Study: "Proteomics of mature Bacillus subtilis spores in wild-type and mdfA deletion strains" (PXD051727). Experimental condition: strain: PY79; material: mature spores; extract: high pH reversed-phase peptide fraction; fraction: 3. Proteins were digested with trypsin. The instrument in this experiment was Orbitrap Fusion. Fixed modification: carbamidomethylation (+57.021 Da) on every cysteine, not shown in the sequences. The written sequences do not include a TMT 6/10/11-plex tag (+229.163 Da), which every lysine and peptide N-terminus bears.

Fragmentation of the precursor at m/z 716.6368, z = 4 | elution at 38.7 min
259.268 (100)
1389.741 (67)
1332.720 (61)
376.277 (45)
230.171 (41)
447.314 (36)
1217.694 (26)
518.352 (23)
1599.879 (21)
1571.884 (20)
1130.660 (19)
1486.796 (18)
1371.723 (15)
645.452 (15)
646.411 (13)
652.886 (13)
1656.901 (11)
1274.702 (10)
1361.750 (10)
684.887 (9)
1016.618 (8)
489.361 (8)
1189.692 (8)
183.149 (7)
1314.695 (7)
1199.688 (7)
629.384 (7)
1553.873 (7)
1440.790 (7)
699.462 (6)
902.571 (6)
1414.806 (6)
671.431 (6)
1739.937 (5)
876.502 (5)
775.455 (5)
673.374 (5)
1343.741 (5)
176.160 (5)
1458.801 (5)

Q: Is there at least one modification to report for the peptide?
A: Yes. Modification(s): deamidation on N8.

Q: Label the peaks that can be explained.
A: y1 (376.277); y2 (447.314); y3 (518.352); y4 (646.411); y5 (775.455); y6 (876.502); b4 (902.571); b5 (1016.618); b6 (1130.660); b7 (1217.694); b8 (1332.720); b9 (1389.741); b10 (1486.796); b11 (1599.879); b12 (1656.901); y4-NH3 (629.384); b7-H2O (1199.688); b9-H2O (1371.723); b13-H2O (1739.937); a7 (1189.692); a9 (1361.750); a10 (1458.801); a11 (1571.884); whole tag (230.171)

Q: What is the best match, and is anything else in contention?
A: KVSENNSN[Deamidated]GPIGTTETEQAAK
Reliability: 0.99